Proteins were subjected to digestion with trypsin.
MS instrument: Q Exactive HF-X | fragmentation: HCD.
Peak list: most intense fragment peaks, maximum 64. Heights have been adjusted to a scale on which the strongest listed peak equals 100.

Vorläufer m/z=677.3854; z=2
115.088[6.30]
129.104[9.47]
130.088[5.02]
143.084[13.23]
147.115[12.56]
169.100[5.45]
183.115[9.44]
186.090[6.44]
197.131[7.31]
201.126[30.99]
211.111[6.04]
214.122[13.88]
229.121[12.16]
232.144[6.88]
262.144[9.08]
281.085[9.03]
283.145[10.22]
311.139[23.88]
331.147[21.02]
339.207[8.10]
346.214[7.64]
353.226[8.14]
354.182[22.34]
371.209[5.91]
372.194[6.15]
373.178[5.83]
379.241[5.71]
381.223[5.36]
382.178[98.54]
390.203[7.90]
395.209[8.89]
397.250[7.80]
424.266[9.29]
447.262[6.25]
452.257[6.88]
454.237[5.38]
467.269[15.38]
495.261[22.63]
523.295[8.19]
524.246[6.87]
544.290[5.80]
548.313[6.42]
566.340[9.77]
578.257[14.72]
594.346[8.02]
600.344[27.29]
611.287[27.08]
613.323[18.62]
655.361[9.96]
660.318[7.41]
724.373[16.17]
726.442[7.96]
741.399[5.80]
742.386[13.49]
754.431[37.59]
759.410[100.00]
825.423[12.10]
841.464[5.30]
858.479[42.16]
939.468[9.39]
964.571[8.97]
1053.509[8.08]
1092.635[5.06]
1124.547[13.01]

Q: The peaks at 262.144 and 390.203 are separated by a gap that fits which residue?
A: Peak-to-peak difference 128.059; matches glutamine (Q), residue mass 128.059.

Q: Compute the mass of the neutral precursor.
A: Using (m/z − 1.00728) × 2, the mass is 1352.756 Da.

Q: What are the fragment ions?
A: 129.104 -> y1-H2O+ | 130.088 -> y1-NH3+ | 147.115 -> y1+ | 262.144 -> y2+ | 354.182 -> b3-NH3+ | 371.209 -> b3+ | 372.194 -> y3-H2O+ | 373.178 -> y3-NH3+ | 390.203 -> y3+ | 600.344 -> y5+ | 655.361 -> b6+ | 754.431 -> b7+ | 964.571 -> b9+ | 1092.635 -> b10+

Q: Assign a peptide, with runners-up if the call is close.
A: RVDANVVPIQDK (very strong)
Another precursor seems to contribute: EVANNTLSEYGR, 2+, precursor 676.84. Ions: 229.121 -> b2+ | 232.144 -> y2+ | 395.209 -> y3+ | 611.287 -> y5+ | 724.373 -> y6+ | 742.386 -> b7+ | 825.423 -> y7+ | 939.468 -> y8+ | 1053.509 -> y9+ | 1124.547 -> y10+